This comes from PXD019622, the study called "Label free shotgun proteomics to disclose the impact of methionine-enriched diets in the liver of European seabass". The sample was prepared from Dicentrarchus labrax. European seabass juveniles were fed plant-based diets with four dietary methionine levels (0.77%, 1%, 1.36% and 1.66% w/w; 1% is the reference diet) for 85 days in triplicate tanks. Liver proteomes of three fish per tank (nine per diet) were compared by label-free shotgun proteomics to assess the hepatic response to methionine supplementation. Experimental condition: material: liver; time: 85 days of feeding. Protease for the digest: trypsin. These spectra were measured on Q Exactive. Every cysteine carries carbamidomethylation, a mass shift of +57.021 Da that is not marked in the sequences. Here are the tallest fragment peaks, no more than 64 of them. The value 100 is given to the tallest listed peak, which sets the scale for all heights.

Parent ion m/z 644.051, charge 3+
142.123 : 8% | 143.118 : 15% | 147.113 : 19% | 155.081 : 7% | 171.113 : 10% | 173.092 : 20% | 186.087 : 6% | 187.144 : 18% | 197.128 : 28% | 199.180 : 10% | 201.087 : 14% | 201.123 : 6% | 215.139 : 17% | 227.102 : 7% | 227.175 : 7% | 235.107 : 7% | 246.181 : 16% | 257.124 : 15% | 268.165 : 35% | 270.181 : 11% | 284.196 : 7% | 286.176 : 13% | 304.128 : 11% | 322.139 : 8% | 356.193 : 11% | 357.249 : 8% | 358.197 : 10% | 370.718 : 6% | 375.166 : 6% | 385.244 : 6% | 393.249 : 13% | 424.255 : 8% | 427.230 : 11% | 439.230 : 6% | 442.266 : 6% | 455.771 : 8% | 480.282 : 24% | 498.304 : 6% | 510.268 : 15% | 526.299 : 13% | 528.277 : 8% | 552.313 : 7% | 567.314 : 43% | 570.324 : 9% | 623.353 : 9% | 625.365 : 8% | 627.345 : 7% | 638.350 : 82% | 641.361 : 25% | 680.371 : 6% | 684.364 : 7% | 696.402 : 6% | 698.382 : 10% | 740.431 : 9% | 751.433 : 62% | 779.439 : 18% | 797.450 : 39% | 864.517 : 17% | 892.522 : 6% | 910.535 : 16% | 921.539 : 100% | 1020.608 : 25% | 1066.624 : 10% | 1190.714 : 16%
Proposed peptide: ITAVGGAAVGLVGLLASSFVK (0.99)
PTMs: none
Chemical formula: C89H152N22O25
Theoretical neutral mass: 1929.1299 Da
Explained intensity: 82%
Bonds covered: 18 of 20
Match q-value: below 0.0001
Protein match: Monocarboxylate transporter 10 (slc16a10, A0A8P4KS96)
Identified fragments:
| m/z | ion |
|---|---|
| 921.54 | y9 |
| 638.35 | y6 |
| 751.43 | y7 |
| 567.31 | y5 |
| 797.45 | b10 |
| 268.17 | b3-H2O |
| 197.13 | y3 2+ |
| 1020.61 | y10 |
| 641.36 | b8 |
| 480.28 | y4 |
| 173.09 | int. TA |
| 147.11 | y1 |
| 779.44 | b10-H2O |
| 187.14 | a2 |
| 864.52 | y8 |
| 215.14 | b2 |
| 910.54 | b11 |
| 1190.71 | y12 |
| 246.18 | y2 |
| 257.12 | int. GGAA |
| 143.12 | int. AV-CO |
| 393.25 | y3 |
| 286.18 | b3 |
| 304.13 | int. SSF-H2O |
| 270.18 | int. VGL |
| 171.11 | int. AV |
| 199.18 | int. LL-CO |
| 1066.62 | b13 |
| 740.43 | b9 |
| 623.35 | b8-H2O |
| 570.32 | b7 |
| 322.14 | int. SSF |
| 424.26 | b5-H2O |
| 357.25 | a4 |
| 284.20 | int. GLL |
| 227.18 | int. LL |
| 235.11 | int. SF |
| 155.08 | int. TA-H2O |
| 552.31 | b7-H2O |
| 892.52 | b11-H2O |
| 186.09 | int. GGA |
| 385.24 | b4 |
| 442.27 | b5 |